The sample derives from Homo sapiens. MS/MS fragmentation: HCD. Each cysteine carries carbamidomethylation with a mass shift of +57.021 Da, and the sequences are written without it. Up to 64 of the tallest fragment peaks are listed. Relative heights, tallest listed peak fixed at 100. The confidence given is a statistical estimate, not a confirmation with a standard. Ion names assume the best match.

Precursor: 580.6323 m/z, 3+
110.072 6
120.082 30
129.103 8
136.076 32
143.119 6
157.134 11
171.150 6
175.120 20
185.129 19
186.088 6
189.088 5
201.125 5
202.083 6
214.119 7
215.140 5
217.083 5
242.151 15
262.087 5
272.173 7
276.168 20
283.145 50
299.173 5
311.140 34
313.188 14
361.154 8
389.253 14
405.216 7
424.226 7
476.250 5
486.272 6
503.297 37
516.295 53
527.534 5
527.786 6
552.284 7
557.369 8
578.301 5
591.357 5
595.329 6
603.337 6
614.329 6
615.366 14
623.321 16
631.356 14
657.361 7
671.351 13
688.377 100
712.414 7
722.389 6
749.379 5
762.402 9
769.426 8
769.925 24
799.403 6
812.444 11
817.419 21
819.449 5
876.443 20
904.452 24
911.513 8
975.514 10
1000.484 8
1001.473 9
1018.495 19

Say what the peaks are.
y6	688.377
a2	283.145
y4	503.297
b2	311.140
imm Y	136.076
imm F	120.082
y8	904.452
y7	817.419
y2	276.168
y1	175.120
y9	1018.495
b5	623.321
int. LQ	242.151
y3	389.253
int. LQA	313.188
y5	631.356
y6-NH3	671.351
y9-NH3	1001.473
y9-H2O	1000.484
b4	552.284
b3	424.226
int. VN	214.119
int. YLQ	405.216
a5	595.329
b6	722.389
int. NS	202.083
int. GQ	186.088
y5-NH3	614.329
y4-NH3	486.272
y7-H2O	799.403
int. SE	217.083
int. QAV	299.173
int. YLQA	476.250
int. SE-CO	189.088
int. LT	215.140

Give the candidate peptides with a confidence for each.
{"FYLQAVNSEGQNLTR": "secure"}

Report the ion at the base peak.
The identity of the m/z 688.377 peak is y6: the last 6 residues (GQNLTR), charge 1+.